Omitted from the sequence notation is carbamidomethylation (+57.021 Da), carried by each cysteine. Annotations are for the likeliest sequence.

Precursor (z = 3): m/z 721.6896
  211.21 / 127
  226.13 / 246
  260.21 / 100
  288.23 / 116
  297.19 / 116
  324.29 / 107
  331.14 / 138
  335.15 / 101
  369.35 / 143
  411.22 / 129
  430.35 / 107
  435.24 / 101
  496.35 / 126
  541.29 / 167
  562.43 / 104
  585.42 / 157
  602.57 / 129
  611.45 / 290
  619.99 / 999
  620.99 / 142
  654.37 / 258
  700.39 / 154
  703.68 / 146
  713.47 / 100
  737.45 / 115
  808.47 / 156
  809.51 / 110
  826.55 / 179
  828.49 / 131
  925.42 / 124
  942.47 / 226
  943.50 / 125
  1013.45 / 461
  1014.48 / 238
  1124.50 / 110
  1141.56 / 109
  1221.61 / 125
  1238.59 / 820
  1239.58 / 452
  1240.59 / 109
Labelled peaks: 335.15 y3 +TSK, 585.42 y5 +SY, 700.39 y6 +D, 828.49 y7 +Q, 942.47 y8 +N, 1013.45 y9 +A, 1141.56 y10 +Q, 1238.59 y11 +P, 619.99 y11^2+, 331.14 b3 +TND, 541.29 b5 +PL, 654.37 b6 +I, 826.55 b8 +TA, 1124.50 y10-17, 562.43 y10-18^2+, 411.22 b4-17, 737.45 b7-18, 808.47 b8-18, 602.57 b12-18^2+, 925.42 y8-17 or b9, 1221.61 b12 or y11-17, 943.50 y8 M+1, 1014.48 y9 M+1, 1239.58 y11 M+1
Top candidate: TNDPLITAVPQANQDSYTSK, near certain
Modified residues: none
Chemical formula: C92H147N25O35
Calculated monoisotopic mass: 2162.0491 Da
Mass error: -1.0 ppm
Bonds covered: 12 of 19
Measured neutral mass: 2162.047 Da
Order not fixed by the main ion series: T1-D3, P4-L5, T7-A8, S16-Y17, T18-K20

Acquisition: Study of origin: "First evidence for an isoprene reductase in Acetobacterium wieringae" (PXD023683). The sample: organism: enrichment culture (Acetobacterium wieringae and Comamonas sp.); material: cells; medium: H2/bicarbonate minimal medium; treatment: isoprene; time: 10 days. Protease: trypsin. Spectra from Orbitrap Fusion Lumos, fragmentation method HCD. Fragments were measured at unit resolution, so match them within 0.5 m/z.